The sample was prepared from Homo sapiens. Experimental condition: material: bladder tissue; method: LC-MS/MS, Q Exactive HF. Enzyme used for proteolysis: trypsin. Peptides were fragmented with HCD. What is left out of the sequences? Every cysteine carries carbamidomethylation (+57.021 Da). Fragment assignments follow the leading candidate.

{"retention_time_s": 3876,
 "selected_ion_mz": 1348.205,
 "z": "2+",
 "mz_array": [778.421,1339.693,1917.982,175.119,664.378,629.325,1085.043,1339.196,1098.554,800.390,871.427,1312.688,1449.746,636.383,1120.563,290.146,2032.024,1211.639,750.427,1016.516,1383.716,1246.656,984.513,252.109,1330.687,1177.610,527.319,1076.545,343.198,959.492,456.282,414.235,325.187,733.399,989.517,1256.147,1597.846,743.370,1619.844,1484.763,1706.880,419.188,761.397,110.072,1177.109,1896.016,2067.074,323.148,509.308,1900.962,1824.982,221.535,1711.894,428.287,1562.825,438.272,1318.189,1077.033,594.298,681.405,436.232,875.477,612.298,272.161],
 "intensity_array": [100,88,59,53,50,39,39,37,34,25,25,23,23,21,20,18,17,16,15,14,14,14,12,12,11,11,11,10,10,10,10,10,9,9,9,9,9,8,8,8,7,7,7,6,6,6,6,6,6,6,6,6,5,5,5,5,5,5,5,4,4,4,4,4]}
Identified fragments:
m/z 778.421: b8
m/z 1339.693: parent-NH3 2+
m/z 1917.982: y18
m/z 175.119: y1
m/z 664.378: b7
m/z 629.325: y5
m/z 1085.043: y20 2+
m/z 1339.196: parent-H2O 2+
m/z 1098.554: y10
m/z 800.390: y7
m/z 871.427: y8
m/z 1312.688: y12
m/z 1449.746: y13
m/z 636.383: a7
m/z 1120.563: y21 2+
m/z 290.146: y2
m/z 2032.024: y19
m/z 1211.639: y11
m/z 750.427: a8
m/z 1016.516: y19 2+
m/z 1383.716: b14
m/z 1246.656: b13
m/z 984.513: y9
m/z 252.109: int(HN)
m/z 1177.610: y22 2+ iso1
m/z 527.319: b6
m/z 1076.545: b11
m/z 343.198: b4
m/z 959.492: y18 2+
m/z 456.282: b5
m/z 325.187: b4-H2O
m/z 989.517: b10
m/z 1256.147: y24 2+
m/z 1597.846: b16
m/z 743.370: y6
m/z 1619.844: y15
m/z 1484.763: b15
m/z 1706.880: y16
m/z 419.188: y3
m/z 761.397: b8-NH3
m/z 110.072: immonium H
m/z 1177.109: y22 2+
m/z 1896.016: b19
m/z 2067.074: b21
m/z 323.148: int(AHN)
m/z 509.308: b6-H2O
m/z 1900.962: y18-NH3
m/z 1824.982: b18
m/z 1711.894: b17
m/z 428.287: a5
m/z 1562.825: y14
m/z 438.272: b5-H2O
m/z 436.232: int(LAHN)
m/z 875.477: b9
m/z 612.298: y5-NH3
m/z 272.161: b3
Putative IDs:
#1 LASALAHNPNSGLHTINLAGNPLEDR (near certain, 99%)
Formula: C115H187N37O38 | Monoisotopic mass: 2694.3838 Da | Intensity explained: 95% | Cleavages seen: 23 of 25 | Protein match: F-actin-uncapping protein LRRC16A (CARMIL1, Q5VZK9) | Measured neutral mass: 2694.395 Da | Stretches of unproven order: L1-A2, P22-L23